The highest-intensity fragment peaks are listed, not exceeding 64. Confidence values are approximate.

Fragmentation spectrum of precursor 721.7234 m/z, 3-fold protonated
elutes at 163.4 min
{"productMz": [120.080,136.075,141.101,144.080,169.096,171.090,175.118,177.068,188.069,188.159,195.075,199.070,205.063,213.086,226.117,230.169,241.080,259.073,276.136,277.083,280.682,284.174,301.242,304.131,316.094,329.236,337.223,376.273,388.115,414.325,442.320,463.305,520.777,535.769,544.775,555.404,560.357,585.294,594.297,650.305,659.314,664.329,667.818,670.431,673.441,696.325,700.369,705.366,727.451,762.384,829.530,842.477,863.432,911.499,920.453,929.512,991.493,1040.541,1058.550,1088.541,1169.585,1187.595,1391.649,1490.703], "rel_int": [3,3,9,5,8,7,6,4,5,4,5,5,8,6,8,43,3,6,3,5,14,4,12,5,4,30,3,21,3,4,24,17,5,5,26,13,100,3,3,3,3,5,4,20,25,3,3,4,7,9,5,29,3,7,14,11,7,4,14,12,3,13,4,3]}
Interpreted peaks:
M(+15.99)G-CO internal: 177.068
M(+15.99)G internal: 205.063
cleaved tag: 230.169
EM(+15.99)-H2O internal: 259.073
EM(+15.99) internal: 277.083
y3²⁺: 280.682
a1: 301.242
M(+15.99)GV internal: 304.131
b1: 329.236
y4²⁺: 337.223
y1: 376.273
a2: 414.325
b2: 442.320
y2: 463.305
b3: 555.404
y3: 560.357
b4: 670.431
y4: 673.441
b5: 727.451
y6: 829.530
b6: 842.477
b7-H2O: 911.499
b7: 929.512
b8-H2O: 1040.541
b8: 1058.550
b9-H2O: 1169.585
b9: 1187.595
b11: 1391.649
b12: 1490.703
Peptide: (+229.16)-VILDGDSEEM(+15.99)GVIPSK(+229.16), almost certain
PTMs: a TMT 6/10/11-plex tag on the N-terminus, oxidation on M10 and a TMT 6/10/11-plex tag on K16
Elemental formula: C88[13C]8H161N19[15N]2O32S
Matched intensity: 69%
Bonds covered: 15 of 15
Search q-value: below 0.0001
Source protein: Disks large homolog 2 (Dlg2, Q63622)
Protein's organism: Rattus norvegicus
Measured neutral mass: 2162.148 Da

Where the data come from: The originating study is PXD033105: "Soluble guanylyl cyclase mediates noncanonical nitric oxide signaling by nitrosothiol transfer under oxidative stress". Organisms in this study: Mus musculus and Rattus norvegicus. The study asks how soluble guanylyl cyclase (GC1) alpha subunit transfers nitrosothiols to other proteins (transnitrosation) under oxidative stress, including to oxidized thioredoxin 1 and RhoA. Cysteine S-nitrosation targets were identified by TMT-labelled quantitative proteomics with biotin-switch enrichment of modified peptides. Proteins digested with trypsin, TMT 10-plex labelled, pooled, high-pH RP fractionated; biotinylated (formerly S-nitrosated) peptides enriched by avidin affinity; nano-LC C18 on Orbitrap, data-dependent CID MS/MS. Digestion was done with trypsin. These spectra were measured on Q Exactive HF.